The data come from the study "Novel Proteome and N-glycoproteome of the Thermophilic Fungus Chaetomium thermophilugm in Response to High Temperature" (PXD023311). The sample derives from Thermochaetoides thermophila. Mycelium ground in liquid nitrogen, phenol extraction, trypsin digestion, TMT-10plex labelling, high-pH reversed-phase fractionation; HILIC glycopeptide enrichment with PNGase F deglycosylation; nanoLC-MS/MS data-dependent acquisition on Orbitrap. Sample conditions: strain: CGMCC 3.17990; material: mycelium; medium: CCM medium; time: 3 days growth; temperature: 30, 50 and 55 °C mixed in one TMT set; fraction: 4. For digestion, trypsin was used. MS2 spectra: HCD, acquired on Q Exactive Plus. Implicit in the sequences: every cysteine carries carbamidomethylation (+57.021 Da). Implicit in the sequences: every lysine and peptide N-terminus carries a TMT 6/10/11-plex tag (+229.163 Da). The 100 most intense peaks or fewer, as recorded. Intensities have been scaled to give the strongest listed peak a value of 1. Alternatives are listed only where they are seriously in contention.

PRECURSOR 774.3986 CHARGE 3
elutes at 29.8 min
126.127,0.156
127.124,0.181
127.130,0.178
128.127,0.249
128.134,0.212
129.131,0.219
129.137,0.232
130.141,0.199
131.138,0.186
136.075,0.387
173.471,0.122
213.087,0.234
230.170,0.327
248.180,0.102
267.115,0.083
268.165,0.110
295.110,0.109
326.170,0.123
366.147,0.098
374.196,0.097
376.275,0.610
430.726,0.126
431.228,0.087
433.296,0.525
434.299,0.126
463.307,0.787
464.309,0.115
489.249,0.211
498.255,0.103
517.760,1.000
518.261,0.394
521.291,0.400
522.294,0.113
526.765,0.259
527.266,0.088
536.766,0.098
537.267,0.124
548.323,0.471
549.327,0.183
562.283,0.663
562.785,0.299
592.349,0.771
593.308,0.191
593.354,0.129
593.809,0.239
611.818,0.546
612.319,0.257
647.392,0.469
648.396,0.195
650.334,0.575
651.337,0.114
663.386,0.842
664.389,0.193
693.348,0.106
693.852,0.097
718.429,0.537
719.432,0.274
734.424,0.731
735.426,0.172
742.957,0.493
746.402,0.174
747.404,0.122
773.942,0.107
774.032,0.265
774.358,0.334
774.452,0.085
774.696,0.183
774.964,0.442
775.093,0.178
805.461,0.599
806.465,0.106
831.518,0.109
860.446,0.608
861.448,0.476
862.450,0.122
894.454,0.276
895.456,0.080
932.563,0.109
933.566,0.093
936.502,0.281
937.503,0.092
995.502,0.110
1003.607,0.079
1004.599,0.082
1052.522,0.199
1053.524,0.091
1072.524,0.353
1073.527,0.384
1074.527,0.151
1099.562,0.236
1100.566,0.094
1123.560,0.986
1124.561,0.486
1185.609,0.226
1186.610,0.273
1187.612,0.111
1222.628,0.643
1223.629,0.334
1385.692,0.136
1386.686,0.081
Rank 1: YQEPFTGAVYMAAAESK - 99%
Modifications: only the fixed ones | Molecular formula: C100[13C]8H163N21[15N]2O31S | Cleavages seen: 14 of 16 | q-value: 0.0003 | Organism: Chaetomium thermophilum | Stretches of unproven order: Y1-Q2, P4-F5
Interpreted peaks: 376.275 is y1, 463.307 is y2, 592.349 is y3, 663.386 is y4, 734.424 is y5, 805.461 is y6, 936.502 is y7, 1099.562 is y8, 521.291 is b2, 650.334 is b3, 894.454 is b5, 995.502 is b6, 1052.522 is b7, 1123.560 is b8, 1222.628 is b9, 1385.692 is b10, 267.115 is int(YM-28), 295.110 is int(YM), 366.147 is int(YMA), 136.075 is Y immonium, 230.170 is tag ion, 126.127 is reporter ion, 127.124 is reporter ion, 127.130 is reporter ion, 128.127 is reporter ion, 128.134 is reporter ion, 129.131 is reporter ion, 129.137 is reporter ion, 130.141 is reporter ion, 131.138 is reporter ion, 464.309 is y2+i, 522.294 is b2+i, 593.354 is y3+i, 651.337 is b3+i, 664.389 is y4+i, 735.426 is y5+i, 806.465 is y6+i, 895.456 is b5+i, 937.503 is y7+i, 1053.524 is b7+i, 1100.566 is y8+i, 1124.561 is b8+i, 1223.629 is b9+i, 1386.686 is b10+i